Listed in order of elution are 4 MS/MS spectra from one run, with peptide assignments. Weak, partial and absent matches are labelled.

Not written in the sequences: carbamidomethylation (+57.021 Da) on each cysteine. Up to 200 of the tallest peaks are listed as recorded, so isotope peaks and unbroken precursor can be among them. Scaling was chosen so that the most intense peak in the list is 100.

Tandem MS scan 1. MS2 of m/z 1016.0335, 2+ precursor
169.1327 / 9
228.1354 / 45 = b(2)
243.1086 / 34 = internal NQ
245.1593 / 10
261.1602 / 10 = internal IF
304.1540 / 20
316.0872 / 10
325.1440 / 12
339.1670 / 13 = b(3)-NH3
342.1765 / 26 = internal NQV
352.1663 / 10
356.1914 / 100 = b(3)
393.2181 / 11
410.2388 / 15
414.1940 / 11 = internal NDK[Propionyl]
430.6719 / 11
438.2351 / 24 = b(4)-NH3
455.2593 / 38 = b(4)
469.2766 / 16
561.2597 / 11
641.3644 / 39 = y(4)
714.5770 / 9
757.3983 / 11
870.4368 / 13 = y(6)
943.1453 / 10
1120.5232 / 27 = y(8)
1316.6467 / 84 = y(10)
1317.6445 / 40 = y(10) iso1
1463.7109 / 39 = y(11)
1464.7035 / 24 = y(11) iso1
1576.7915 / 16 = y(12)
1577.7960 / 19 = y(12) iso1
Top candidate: LNQVIFPVSYNDK[Propionyl]FYK
Assignment confidence: 0.75
Other candidates: LNQVIFPVSYNDKFYK[Propionyl] (prob. 0.10)
The site of the modification is ambiguous.
Neutral mass: 2030.052 Da

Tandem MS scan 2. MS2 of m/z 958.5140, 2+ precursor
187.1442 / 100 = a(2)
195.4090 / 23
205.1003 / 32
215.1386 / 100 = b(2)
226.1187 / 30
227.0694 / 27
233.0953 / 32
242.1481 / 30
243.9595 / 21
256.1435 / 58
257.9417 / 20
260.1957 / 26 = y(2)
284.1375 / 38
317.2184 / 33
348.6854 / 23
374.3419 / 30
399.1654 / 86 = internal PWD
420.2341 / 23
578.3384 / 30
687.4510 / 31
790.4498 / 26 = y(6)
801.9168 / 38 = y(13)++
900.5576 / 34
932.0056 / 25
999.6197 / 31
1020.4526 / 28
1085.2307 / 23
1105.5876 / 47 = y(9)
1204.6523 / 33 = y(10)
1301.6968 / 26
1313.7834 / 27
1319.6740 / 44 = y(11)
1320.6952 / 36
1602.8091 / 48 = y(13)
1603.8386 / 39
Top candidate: TIVPWDVDTVCK[Propionyl]SVIK
Assignment confidence: 0.40
Neutral mass: 1915.013 Da

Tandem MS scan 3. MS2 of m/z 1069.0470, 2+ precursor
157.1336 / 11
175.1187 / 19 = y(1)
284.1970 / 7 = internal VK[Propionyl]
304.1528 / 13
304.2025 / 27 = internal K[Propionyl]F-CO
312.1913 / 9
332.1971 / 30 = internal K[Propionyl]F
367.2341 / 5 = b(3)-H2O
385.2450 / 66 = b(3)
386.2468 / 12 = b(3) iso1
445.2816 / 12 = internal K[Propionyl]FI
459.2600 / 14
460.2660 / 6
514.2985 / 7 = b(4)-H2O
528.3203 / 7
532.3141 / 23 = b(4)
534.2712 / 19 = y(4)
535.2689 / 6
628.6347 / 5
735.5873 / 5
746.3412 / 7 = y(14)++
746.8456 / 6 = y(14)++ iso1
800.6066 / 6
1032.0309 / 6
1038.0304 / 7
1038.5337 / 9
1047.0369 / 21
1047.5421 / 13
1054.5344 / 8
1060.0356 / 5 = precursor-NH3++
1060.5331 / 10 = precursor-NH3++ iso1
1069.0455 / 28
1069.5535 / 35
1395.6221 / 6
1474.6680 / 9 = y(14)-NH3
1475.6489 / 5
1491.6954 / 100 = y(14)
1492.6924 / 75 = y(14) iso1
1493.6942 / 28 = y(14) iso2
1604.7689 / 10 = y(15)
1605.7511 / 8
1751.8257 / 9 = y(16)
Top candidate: TVK[Propionyl]FIPGAALNSMTDMLDR with an M+1 precursor
Assignment confidence: 0.40
Neutral mass: 2136.079 Da (M+1 peak)

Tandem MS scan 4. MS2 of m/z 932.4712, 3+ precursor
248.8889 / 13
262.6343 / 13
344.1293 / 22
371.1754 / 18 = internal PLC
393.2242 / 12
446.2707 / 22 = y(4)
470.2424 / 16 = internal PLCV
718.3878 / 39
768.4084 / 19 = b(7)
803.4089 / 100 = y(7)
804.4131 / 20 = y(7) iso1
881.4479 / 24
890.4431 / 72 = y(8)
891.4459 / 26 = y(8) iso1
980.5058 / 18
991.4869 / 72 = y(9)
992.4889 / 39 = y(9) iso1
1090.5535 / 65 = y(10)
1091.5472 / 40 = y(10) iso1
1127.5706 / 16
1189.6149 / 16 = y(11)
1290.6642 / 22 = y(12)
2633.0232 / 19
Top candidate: GQPLCVLSAM[Oxidation]K[Acetyl]METVVTSPMEGTIR with an M+2 precursor
Assignment confidence: 0.50
Other candidates: GQPLCVLSAMK[Acetyl]M[Oxidation]ETVVTSPMEGTIR with an M+2 precursor (prob. 0.40)
The site of the modification is ambiguous.
Neutral mass: 2794.392 Da (M+2 peak)

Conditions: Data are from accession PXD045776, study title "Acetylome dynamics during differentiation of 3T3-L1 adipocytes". The material is from Mus musculus. Protease: trypsin. Recorded on Q Exactive HF.